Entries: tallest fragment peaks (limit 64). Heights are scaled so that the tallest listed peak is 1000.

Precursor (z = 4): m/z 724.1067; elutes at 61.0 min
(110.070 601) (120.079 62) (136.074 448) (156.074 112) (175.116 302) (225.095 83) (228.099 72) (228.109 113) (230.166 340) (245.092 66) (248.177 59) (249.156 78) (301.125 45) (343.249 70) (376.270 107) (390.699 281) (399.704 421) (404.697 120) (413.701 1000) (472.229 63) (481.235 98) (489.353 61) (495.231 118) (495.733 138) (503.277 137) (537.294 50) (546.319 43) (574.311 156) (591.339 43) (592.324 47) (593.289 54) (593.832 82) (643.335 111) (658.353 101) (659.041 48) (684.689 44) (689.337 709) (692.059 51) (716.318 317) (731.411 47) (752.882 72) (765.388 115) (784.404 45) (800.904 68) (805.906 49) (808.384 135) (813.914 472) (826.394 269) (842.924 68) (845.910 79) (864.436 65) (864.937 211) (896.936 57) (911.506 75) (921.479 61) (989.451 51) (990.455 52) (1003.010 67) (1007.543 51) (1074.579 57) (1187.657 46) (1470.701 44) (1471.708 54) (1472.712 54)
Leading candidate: (tmt)-IC(cam)AN(deam)HYITPMM(ox)ELK(tmt)PNAGSDR - 55%; or (tmt)-IC(cam)AN(deam)HYITPM(ox)MELK(tmt)PNAGSDR - 45%
Neutral mass: 2892.398 Da
Annotation (best match): 175.116: y1 | 716.318: y7 | 537.294: y8^2 | 593.832: y9^2 | 658.353: y10^2 | 845.910: y13^2 | 343.249: b1 | 503.277: b2 | 574.311: b3 | 689.337: b4 | 826.394: b5 | 413.701: b5^2 | 989.451: b6 | 495.231: b6^2 | 813.914: y13-64^2 | 808.384: b5-18 | 404.697: b5-18^2 | 593.289: b8-18^2 | 546.319: a3 | 301.125: internal-HY | 110.070: immonium H | 136.074: immonium Y | 230.166: tag ion | 495.733: b6^2 M+1 | 990.455: b6 M+1

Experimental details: Taxon: Mus musculus. The sample: run type: fraction series; material: striatum; mixed conditions: vehicle + L-dopa and sitagliptin + L-dopa; fraction: fraction 05. Digestion: trypsin. Precursors were fragmented using HCD; instrument: Orbitrap Exploris 240.